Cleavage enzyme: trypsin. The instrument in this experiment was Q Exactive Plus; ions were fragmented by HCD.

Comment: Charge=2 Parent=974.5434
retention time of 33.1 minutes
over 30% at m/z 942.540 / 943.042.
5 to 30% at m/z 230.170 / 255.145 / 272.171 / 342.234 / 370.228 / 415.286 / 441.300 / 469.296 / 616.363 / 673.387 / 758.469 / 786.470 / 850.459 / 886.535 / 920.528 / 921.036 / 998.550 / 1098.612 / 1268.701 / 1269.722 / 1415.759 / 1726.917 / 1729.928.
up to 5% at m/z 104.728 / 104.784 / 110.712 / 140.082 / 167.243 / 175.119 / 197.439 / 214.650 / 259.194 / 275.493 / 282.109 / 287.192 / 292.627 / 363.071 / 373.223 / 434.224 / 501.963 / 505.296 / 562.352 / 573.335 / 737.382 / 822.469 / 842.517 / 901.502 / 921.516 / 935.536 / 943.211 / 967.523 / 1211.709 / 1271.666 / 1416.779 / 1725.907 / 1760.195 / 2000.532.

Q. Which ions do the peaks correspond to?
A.
mz,ion
175.119,y_1 +R
272.171,y_2 +P
373.223,y_3 +T
573.335,y_5 +TV
886.535,y_8 +SIL
1098.612,y_10 +PD
1211.709,y_11 +I
1268.701,y_12 +G
287.192,b_1 +(tmt)-G
434.224,b_2 +M(ox)
737.382,b_5 +VFG
850.459,b_6 +I
255.145,y_2-NH3
370.228,b_2-CH4SO
469.296,b_3-CH4SO
616.363,b_4-CH4SO
673.387,b_5-CH4SO
786.470,b_6-CH4SO
998.550,b_8-CH4SO
259.194,a_1
505.296,a_3
822.469,a_6
942.540,p-CH4SO++
230.170,intact tag
943.042,p-CH4SO++ iso1

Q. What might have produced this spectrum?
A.
  (tmt)-GM(ox)VFGIPDSILTVTPR (99%)